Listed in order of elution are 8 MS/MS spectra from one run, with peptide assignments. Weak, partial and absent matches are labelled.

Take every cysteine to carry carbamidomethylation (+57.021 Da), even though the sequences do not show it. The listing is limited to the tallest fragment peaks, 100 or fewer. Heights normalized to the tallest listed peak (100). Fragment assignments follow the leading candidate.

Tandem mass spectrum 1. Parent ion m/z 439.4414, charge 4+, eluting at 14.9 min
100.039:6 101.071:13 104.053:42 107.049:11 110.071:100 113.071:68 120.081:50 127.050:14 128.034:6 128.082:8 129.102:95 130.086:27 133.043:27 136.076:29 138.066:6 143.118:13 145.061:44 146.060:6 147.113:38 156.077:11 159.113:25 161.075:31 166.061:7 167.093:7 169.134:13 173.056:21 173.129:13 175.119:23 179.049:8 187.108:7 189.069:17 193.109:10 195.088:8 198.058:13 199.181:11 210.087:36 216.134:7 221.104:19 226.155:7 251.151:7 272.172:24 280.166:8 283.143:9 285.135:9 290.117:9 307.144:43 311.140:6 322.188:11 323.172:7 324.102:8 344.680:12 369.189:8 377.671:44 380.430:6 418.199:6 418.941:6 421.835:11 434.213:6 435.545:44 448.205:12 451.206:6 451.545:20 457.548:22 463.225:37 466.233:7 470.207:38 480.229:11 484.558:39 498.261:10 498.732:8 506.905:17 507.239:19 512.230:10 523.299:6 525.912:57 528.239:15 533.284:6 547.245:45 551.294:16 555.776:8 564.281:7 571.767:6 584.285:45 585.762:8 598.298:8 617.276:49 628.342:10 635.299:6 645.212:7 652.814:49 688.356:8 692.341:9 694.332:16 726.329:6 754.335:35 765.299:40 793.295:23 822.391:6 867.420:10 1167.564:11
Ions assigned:
ion	m/z
y1	147.11
y2	307.14
y3	470.21
y4	617.28
y5	754.34
y5++	377.67
y6	867.42
y6++	434.21
y7++	498.26
y8++	555.78
y9	1167.56
y9++	584.29
y10++	652.81
y10+++	435.55
y11++	726.33
y11+++	484.56
y12+++	528.24
y13+++	547.25
b2	173.06
b6	645.21
y1-H2O	129.10
y1-NH3	130.09
y2-NH3	290.12
y11-CH4SO++	694.33
a2	145.06
int(GM-CO)	161.08
int(HG-CO)	167.09
int(GM)	189.07
int(HG)	195.09
int(IH)	251.15
int(FY-CO)	283.14
int(HF)	285.14
int(FY)	311.14
int(YC)	324.10
imm(M)	104.05
imm(H)	110.07
imm(F)	120.08
imm(C(cam))	133.04
imm(Y)	136.08
Best match: N(deam)GMM(ox)HGDKIHFYCK - 0.90

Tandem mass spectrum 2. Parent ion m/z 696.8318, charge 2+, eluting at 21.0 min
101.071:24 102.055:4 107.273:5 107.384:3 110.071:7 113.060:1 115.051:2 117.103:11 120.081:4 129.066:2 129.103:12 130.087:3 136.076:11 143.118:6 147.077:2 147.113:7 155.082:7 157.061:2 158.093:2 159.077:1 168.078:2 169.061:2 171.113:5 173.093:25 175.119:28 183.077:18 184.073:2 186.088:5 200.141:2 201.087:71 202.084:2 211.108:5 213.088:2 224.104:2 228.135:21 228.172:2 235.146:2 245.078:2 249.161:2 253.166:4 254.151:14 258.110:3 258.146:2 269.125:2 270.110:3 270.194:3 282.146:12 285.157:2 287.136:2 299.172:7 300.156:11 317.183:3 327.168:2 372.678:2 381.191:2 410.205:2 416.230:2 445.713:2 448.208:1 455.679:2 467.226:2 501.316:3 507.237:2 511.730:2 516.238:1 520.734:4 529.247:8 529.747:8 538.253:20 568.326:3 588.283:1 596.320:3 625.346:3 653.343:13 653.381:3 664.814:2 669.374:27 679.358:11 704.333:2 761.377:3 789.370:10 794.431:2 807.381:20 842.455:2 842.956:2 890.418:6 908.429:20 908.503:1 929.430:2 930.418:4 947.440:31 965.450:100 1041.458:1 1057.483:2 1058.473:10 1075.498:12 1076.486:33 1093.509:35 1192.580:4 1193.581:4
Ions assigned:
ion	m/z
y1	175.12
y5	807.38
y6	908.43
y7	965.45
y8	1093.51
y9	1192.58
b2	201.09
b3	300.16
y1-NH3	158.09
y5-H2O	789.37
y6-H2O	890.42
y6-H2O++	445.71
y7-H2O	947.44
y8-H2O	1075.50
y8-NH3	1076.49
y8-H2O++	538.25
y9-NH3++	588.28
b2-H2O	183.08
b3-H2O	282.15
b4-H2O	410.21
b5-H2O	467.23
a1	102.06
a2	173.09
int(AV-CO)	143.12
int(GT)	159.08
int(AV)	171.11
int(QG)	186.09
int(VQ-CO)	200.14
int(VQ)	228.14
int(QGT-H2O)	269.13
int(VQG)	285.16
int(QGT)	287.14
int(AVQ)	299.17
imm(Q)	101.07
y9 isotope	1193.58
Best match: EAVQGTW(diox)DLWR - 0.45 / EAVQGTWDLW(diox)R - 0.45

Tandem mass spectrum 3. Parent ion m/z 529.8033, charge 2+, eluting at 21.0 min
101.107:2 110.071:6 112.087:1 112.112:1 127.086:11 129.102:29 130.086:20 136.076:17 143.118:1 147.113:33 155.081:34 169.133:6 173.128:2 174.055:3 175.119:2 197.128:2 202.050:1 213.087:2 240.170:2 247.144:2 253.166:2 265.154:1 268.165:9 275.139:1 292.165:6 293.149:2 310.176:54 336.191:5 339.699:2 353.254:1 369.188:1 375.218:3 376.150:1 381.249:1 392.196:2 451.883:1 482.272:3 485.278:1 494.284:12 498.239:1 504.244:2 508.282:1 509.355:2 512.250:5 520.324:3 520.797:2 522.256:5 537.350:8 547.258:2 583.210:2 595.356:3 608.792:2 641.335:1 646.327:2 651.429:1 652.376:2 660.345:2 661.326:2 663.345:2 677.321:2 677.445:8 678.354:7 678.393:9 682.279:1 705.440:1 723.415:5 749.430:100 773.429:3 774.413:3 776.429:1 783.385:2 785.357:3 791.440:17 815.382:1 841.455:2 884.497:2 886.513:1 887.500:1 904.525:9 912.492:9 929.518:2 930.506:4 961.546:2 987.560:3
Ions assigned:
ion	m/z
y1	147.11
y2	310.18
y4	522.26
y5	678.35
y6	791.44
y7	904.53
y8	961.55
b2	155.08
b3	268.17
b4	381.25
b5	537.35
b7	749.43
b7++	375.22
b8	912.49
y1-H2O	129.10
y1-NH3	130.09
y2-H2O	292.17
y2-NH3	293.15
y4-H2O	504.24
y5-H2O	660.35
y5-NH3	661.33
y6-H2O	773.43
y6-NH3	774.41
y7-H2O	886.51
y7-NH3	887.50
b5-NH3	520.32
a2	127.09
a3	240.17
a4	353.25
a5	509.36
a8	884.50
parent-H2O++	520.80
int(PD)	213.09
int(RPD)	369.19
int(PDY)	376.15
int(LRPD)	482.27
imm(K)	101.11
imm(R-NH3)	112.09
imm(Y)	136.08
Best match: (+26)-AGLLRPDYK - 0.75

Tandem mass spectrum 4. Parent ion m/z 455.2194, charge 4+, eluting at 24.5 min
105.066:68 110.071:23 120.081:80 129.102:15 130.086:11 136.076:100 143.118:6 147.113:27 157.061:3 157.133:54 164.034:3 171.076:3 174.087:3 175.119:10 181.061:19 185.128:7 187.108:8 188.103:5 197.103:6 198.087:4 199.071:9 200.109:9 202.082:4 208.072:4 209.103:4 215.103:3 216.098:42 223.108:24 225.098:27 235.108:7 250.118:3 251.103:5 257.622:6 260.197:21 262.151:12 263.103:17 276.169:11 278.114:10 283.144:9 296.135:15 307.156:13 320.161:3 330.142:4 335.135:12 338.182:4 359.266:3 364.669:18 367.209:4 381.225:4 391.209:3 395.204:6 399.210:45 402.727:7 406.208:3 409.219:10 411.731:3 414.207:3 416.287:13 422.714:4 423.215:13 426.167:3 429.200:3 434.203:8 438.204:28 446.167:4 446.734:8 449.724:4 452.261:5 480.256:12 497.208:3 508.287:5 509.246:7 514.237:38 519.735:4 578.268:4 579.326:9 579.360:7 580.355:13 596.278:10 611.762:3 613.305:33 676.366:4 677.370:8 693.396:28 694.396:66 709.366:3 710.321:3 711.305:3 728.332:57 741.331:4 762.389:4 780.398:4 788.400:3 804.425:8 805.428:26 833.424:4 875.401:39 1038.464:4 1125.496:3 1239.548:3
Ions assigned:
ion	m/z
y1	175.12
y2	262.15
y3	399.21
y3++	200.11
y4	514.24
y4++	257.62
y5	613.31
y5++	307.16
y6	728.33
y6++	364.67
y7	875.40
y7++	438.20
y8	1038.46
y8++	519.74
y9	1125.50
y10	1239.55
b2	185.13
b4	409.22
b5	480.26
b6	579.33
b8	780.40
y4-NH3	497.21
y5-NH3	596.28
y6-NH3	711.31
y7-H2O++	429.20
y10-NH3++	611.76
b4-H2O	391.21
b7-H2O++	338.18
b8-H2O	762.39
a2	157.13
a4	381.23
a5	452.26
int(NS-CO)	174.09
int(DV-CO)	187.11
int(SH-CO)	197.10
int(NS)	202.08
int(HA)	209.10
int(DV)	215.10
int(SY-CO)	223.11
int(SH)	225.10
int(FD-CO)	235.11
int(SY)	251.10
int(FD)	263.10
int(SHA)	296.14
int(SHAV)	395.20
int(YFD)	426.17
imm(H)	110.07
imm(F)	120.08
imm(Y)	136.08
Best match: ALSHAVNSYFDVDHSR - 0.99

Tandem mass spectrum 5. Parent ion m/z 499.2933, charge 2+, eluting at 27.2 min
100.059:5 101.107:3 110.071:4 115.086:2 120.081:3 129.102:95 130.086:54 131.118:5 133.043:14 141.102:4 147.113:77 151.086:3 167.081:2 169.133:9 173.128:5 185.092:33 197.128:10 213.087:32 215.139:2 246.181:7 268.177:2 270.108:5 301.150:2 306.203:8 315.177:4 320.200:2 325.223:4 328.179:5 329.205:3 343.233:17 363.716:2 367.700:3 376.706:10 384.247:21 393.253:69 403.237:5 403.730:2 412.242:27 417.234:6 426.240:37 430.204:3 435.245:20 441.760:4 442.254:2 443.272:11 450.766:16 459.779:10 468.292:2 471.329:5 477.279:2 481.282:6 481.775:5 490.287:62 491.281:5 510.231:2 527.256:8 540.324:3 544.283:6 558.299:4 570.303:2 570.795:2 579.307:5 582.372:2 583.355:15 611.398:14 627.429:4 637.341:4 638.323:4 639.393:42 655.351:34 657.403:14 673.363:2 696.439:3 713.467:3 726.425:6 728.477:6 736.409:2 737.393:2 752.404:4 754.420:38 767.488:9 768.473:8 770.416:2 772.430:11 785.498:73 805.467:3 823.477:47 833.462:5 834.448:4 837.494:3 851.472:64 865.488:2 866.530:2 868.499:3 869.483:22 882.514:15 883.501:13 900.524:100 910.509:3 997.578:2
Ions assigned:
ion	m/z
y1	147.11
y2	246.18
y3	343.23
y4	471.33
y5	627.43
y6	728.48
y7	785.50
y7++	393.25
y8	900.52
y8++	450.77
b2	213.09
b3	270.11
b5	527.26
b6	655.35
b6++	328.18
b7	752.40
b7++	376.71
b8	851.47
b8++	426.24
y1-H2O	129.10
y1-NH3	130.09
y3-H2O	325.22
y7-H2O	767.49
y7-NH3	768.47
y7-H2O++	384.25
y8-H2O	882.51
y8-NH3	883.50
y8-H2O++	441.76
y8-NH3++	442.25
b5-NH3	510.23
b6-H2O	637.34
b6-NH3	638.32
b7-H2O++	367.70
b8-H2O	833.46
b8-NH3	834.45
b8-H2O++	417.23
a2	185.09
a8	823.48
parent-H2O++	490.29
parent	997.58
int(PV-CO)	169.13
int(PV)	197.13
int(GTR)	315.18
int(DGTR)	430.20
int(GTRK)	443.27
imm(K)	101.11
Best match: PDGTRKPVK - 0.99

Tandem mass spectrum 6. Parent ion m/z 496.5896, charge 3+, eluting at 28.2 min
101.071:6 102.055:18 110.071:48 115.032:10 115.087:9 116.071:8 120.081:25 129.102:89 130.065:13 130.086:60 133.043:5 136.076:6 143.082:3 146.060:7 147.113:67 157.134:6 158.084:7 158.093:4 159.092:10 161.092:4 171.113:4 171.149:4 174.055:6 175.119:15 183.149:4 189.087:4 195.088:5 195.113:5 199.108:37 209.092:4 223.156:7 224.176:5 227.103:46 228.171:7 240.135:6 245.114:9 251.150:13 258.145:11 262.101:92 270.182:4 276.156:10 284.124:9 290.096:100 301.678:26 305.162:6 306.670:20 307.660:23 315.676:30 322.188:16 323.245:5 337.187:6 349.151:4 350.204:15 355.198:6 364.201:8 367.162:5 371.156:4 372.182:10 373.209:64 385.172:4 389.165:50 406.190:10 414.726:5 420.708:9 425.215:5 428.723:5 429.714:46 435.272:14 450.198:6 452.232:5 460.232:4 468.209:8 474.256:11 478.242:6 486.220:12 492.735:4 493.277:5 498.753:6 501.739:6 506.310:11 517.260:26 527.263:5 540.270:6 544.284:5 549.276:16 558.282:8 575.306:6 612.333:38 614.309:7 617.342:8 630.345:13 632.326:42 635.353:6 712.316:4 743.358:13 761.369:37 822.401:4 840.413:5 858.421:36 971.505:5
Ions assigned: none
Best match: unassigned

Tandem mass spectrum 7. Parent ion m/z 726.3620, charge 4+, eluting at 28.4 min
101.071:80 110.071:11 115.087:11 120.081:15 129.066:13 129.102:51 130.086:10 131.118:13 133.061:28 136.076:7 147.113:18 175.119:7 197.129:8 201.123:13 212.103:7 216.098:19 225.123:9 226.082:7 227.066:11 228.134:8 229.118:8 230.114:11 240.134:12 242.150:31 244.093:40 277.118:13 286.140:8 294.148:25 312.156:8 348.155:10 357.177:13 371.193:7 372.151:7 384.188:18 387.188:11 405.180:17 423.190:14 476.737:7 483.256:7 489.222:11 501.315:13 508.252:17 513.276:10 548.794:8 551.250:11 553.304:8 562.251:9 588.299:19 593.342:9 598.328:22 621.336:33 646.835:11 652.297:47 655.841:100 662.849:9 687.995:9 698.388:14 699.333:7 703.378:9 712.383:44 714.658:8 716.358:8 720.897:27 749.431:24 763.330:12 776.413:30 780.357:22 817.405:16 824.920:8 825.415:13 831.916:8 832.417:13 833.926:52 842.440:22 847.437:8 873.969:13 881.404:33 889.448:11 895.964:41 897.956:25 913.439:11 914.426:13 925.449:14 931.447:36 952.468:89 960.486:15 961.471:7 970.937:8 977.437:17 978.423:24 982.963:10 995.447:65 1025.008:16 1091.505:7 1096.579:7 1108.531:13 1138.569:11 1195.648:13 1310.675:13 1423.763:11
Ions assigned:
ion	m/z
y1	147.11
y2	294.15
y3	423.19
y4	551.25
y5	652.30
y6	780.36
y7	881.40
y8	995.45
y9	1108.53
b2	242.15
b3	371.19
b4	508.25
b5	621.34
b6	749.43
b8++	513.28
b9	1096.58
b9++	548.79
b10	1195.65
b10++	598.33
b11	1310.68
b11++	655.84
b12	1423.76
b12++	712.38
b13++	776.41
b14++	833.93
b15++	897.96
y1-H2O	129.10
y1-NH3	130.09
y2-NH3	277.12
y3-H2O	405.18
y5-CH4SO	588.30
y6-CH4SO	716.36
y6-NH3	763.33
y7-CH4SO	817.41
y8-CH4SO	931.45
y8-H2O	977.44
y8-NH3	978.42
y8-H2O++	489.22
y9-NH3	1091.51
b2-NH3	225.12
b11-H2O++	646.84
b12-H2O++	703.38
b14-H2O++	824.92
b14-NH3++	825.42
b15-NH3++	889.45
a5	593.34
int(DL-CO)	201.12
int(TQ-H2O)	212.10
int(NT)	216.10
int(IN)	228.13
int(DL)	229.12
int(TQ)	230.11
int(QD)	244.09
int(AVD)	286.14
int(P(ox)YA)	348.16
int(DLQ)	357.18
int(QDQ)	372.15
int(P(ox)YAVD)	562.25
imm(Q)	101.07
imm(H)	110.07
imm(Y)	136.08
Best match: LQEHLKP(ox)YAVDLQDQINTQTQEM(ox)K - 0.75

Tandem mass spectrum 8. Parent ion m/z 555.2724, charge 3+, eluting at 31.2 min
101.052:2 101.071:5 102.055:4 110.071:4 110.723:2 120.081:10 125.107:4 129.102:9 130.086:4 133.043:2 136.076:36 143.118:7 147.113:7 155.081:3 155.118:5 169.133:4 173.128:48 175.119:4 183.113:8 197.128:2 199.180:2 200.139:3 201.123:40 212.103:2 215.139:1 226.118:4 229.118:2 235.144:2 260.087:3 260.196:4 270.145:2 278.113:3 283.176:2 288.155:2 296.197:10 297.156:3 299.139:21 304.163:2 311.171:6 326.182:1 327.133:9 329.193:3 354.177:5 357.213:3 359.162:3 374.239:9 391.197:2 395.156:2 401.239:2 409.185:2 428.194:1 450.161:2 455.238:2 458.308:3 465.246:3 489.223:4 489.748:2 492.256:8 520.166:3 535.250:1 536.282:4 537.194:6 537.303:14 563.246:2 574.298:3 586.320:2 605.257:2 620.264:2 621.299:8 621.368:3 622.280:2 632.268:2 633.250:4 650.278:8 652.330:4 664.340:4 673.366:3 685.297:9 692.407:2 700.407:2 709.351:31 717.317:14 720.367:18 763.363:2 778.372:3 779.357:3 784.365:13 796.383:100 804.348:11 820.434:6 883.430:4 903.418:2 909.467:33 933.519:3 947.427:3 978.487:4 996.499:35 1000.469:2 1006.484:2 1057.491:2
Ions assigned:
ion	m/z
y1	175.12
y3	329.19
y4	489.22
y5	620.26
y6	717.32
y6++	359.16
y7	804.35
y8	903.42
y9	1000.47
y10	1057.49
b2	183.11
b3	311.17
b5	465.25
b6	536.28
b8	664.34
b4-NH3	391.20
a2	155.12
a3	283.18
imm(Q)	101.07
imm(C(cam))	133.04
Best match: (+26)-VGQPGAAGPVSPMCPGR - 0.40

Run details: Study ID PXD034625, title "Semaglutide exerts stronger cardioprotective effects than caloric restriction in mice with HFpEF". The sample material stems from Mus musculus. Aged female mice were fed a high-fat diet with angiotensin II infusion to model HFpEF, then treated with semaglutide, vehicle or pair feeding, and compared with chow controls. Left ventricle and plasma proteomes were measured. Experimental condition: material: blood plasma. The protease used was trypsin. Fragmentation mode: HCD.